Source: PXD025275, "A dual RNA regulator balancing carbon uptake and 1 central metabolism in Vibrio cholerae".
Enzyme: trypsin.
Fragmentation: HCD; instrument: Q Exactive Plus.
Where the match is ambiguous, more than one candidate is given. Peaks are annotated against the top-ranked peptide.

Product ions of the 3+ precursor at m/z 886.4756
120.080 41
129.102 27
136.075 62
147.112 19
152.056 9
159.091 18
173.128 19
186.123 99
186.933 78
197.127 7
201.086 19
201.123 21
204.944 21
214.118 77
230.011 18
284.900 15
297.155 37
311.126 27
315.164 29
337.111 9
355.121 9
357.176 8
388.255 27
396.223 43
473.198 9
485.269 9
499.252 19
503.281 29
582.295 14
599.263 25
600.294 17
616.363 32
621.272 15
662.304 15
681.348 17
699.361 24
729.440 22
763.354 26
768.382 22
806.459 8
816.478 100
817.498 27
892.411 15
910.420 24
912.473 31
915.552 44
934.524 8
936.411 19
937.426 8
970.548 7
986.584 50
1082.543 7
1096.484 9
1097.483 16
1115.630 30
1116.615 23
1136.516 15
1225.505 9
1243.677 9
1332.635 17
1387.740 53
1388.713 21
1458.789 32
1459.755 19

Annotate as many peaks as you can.
y1-H2O 129.102; y1 147.112; internal VT-CO 173.128; a2 186.123; internal EA 201.086; internal VT 201.123; b2 214.118; b3-H2O 297.155; b3 315.164; internal LDGA 357.176; y4 388.255; b4-H2O 396.223; b5 485.269; y5 503.281; b6-H2O 582.295; b6 600.294; y6 616.363; b7-H2O 681.348; b7 699.361; y7 729.440; y8 816.478; b9 912.473; y9 915.552; y10 986.584; b11-H2O 1082.543; y11 1115.630; y12 1243.677; y14 1387.740; y15 1458.789

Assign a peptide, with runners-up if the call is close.
  NVTVADVNVSTVAGSQEAVSILDGALK	0.99